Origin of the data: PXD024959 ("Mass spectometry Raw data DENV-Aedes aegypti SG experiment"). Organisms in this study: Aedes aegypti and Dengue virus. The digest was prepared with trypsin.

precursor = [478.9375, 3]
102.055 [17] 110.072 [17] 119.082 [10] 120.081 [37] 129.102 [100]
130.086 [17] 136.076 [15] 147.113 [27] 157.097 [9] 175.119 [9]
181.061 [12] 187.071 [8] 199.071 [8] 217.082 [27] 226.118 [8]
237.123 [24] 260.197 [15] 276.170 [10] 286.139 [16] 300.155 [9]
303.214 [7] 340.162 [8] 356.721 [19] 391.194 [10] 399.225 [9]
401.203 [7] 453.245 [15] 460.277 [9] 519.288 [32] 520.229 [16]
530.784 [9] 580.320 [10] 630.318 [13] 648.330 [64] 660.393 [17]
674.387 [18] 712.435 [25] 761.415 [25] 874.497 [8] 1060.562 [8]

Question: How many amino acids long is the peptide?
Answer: A total of 12 residues.

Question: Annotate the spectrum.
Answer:
y1	147.113
y2	303.214
y4	519.288
y5	648.330
y6	761.415
y7	874.497
y9	1060.562
y9^2	530.784
y10^2	580.320
b2	276.170
b6	674.387
y1-18	129.102
y1-17	130.086
y5-18	630.318
int VGE	286.139
int GEL	300.155
int VGEL	399.225
immonium E	102.055
immonium F	120.081

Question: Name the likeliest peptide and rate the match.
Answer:
1. FKVGELIESERK (confidence 99%)